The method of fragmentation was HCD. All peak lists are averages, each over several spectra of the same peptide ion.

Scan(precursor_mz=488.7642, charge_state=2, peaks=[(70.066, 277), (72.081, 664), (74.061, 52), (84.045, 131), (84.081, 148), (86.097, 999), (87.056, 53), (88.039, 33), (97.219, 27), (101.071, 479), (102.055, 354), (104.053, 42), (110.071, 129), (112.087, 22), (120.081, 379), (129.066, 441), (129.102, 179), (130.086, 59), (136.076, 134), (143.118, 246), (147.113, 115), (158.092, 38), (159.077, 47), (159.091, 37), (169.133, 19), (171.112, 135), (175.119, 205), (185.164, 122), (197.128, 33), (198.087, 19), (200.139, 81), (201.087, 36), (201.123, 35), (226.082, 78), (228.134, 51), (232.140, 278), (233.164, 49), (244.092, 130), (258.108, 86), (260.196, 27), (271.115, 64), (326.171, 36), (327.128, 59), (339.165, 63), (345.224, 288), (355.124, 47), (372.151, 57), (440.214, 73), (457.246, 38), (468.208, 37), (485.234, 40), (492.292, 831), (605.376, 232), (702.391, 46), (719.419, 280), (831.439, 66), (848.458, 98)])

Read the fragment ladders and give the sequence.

The precursor ion at m/z 488.7642 carries charge 2+, so its neutral mass is 975.514 Da.

We read the y series from the C-terminus, starting from water plus a proton (19.018):
y1 175.119: +156.101 = R
y2 232.140: +57.021 = G
y3 345.224: +113.084 = L/I
y4 492.292: +147.068 = F
y5 605.376: +113.084 = L/I
y6 719.419: +114.043 = N
y7 848.458: +129.039 = E
Gap from the last y ion to MH+: 128.06 = perhaps Q, or A + G (order unknown)

b series read N-terminus first; origin at a proton (1.007):
b? 129.066: +128.059 = perhaps Q, or A + G (order unknown)
b? 258.108: +129.042 = E
b? 372.151: +114.043 = N
b? 485.234: +113.083 = L/I

Partial sequence: [gap 128.059]ENLFLGR. Mass does not tell L from I, so L stands for either.

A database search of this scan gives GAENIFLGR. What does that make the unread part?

128.059 = GA (calculated 128.059)
The whole peptide comes to 975.514 Da, against 975.514 measured.

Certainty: 99%
Peak annotations: y1 (175.119); y2 (232.140); y3 (345.224); y4 (492.292); y5 (605.376); y6 (719.419); y7 (848.458); b2 (129.066); b3 (258.108); b4 (372.151); b5 (485.234); y1-NH3 (158.092); y6-NH3 (702.391); y7-NH3 (831.439); b4-NH3 (355.124); b5-NH3 (468.208); a2 (101.071); a5 (457.246); int(LG-CO) (143.118); int(LG) (171.112); int(NI-CO) (200.139); int(AE) (201.087); int(EN-H2O) (226.082); int(NI) (228.134); int(EN) (244.092); immonium E-H2O (84.045); immonium L/I (86.097); immonium N (87.056); immonium E (102.055); immonium R-NH3 (112.087); immonium F (120.081)